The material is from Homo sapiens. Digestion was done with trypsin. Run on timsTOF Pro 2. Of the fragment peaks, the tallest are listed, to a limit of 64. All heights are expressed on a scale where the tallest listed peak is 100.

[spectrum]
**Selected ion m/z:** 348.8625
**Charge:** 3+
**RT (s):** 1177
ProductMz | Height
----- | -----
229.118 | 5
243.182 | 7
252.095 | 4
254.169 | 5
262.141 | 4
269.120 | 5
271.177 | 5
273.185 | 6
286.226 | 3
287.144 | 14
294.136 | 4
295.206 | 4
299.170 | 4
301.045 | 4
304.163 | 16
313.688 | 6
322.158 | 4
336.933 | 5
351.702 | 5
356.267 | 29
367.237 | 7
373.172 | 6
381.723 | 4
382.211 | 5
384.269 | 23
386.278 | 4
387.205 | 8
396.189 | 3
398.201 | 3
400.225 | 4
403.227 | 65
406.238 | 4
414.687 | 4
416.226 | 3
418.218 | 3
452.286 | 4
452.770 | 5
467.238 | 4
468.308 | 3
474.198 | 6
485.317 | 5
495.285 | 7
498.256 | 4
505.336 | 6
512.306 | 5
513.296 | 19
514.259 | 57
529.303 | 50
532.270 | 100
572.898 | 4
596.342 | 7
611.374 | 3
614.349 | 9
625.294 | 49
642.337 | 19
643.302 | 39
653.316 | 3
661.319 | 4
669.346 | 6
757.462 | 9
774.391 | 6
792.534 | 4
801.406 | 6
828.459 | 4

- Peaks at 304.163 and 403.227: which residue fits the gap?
  Here the gap is 99.064, a match for valine (V) with its residue mass of 99.068.

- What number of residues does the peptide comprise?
  Length: 9 residues.

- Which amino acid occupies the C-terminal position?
  Arginine (R).

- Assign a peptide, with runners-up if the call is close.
  1. KAALEEVER	0.98

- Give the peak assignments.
  - y(2), 304.163
- y(3), 403.227
- y(4), 532.270
- y(5), 661.319
- y(6), 774.391
- b(3), 271.177
- b(5), 513.296
- b(6), 642.337
- y(4)-H2O, 514.259
- y(5)-H2O, 643.302
- y(5)-H2O++, 322.158
- b(4)-NH3, 367.237
- b(5)-H2O, 495.285
- a(3), 243.182
- a(6), 614.349
- int. EV, 229.118

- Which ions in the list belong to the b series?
  b3, b5 and b6.

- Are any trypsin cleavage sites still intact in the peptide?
  The number of missed sites is 1: after K1.